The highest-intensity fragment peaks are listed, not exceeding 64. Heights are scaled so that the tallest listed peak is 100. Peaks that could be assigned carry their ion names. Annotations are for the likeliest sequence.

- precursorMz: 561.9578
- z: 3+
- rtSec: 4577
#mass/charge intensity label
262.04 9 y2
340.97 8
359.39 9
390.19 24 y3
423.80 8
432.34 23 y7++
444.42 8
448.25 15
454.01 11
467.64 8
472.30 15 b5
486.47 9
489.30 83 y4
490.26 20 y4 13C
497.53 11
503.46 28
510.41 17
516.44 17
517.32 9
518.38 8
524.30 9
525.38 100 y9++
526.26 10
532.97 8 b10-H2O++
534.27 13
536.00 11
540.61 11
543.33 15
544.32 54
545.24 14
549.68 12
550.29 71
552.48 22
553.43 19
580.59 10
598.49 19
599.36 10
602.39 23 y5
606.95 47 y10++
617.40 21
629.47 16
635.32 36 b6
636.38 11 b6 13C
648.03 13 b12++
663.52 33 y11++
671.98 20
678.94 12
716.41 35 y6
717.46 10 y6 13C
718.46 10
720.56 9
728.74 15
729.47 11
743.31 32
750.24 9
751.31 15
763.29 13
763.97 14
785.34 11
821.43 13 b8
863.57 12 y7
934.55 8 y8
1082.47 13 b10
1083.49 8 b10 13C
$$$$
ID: ASSILYDAFNIVQDK
P(correct): 99%
Mods: none; Theoretical neutral mass: 1682.8516 Da; Mass error: +0.0 ppm; Intensity explained: 45%; Neutral mass: 1682.852 Da; Residues the ladder does not order: A1-I4, D14-K15

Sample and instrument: Peptides were produced with trypsin as the protease. MS/MS on LTQ Orbitrap Velos, fragmentation by CID. Expect fragment mass errors of up to 0.5 m/z.